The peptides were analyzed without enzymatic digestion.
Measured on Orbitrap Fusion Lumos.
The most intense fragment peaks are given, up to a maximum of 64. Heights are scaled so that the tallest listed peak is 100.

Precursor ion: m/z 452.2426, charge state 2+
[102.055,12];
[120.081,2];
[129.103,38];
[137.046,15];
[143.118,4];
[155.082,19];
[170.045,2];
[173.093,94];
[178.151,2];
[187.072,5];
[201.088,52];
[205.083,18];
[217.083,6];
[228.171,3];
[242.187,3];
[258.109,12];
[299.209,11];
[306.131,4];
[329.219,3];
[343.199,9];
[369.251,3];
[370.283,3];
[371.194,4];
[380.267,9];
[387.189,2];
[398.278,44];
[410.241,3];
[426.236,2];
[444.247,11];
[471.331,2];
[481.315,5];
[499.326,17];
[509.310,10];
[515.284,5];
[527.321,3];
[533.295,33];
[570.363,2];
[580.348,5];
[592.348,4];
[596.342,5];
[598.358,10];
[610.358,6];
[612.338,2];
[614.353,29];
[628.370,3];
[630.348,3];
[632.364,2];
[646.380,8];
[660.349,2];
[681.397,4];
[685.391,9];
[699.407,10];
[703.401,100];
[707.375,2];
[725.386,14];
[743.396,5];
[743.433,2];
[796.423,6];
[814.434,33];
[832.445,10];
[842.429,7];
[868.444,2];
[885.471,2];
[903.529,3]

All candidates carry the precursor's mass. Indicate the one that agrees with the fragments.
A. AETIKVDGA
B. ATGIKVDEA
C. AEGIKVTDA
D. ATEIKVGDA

Which one? C, AEGIKVTDA.

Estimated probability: 99%
Assigned peaks:
ion	m/z
Imm-E	102.055
a2	173.093
y2-H2O	187.072
b2	201.088
y2	205.083
int(TD)	217.083
int(KV)	228.171
int(IK)	242.187
b3	258.109
int(GIK)	299.209
y3	306.131
int(KVT)	329.219
y7-H2O++	343.199
b4	371.194
y4-H2O	387.189
int(GIKV)	398.278
int(KVTD)	444.247
y5-H2O	515.284
y5	533.295
a6	570.363
b6-H2O	580.348
b6	598.358
y6-H2O	628.370
y6	646.380
b7-H2O	681.397
y7-H2O	685.391
b7	699.407
y7	703.401
b8-H2O	796.423
b8	814.434
y8	832.445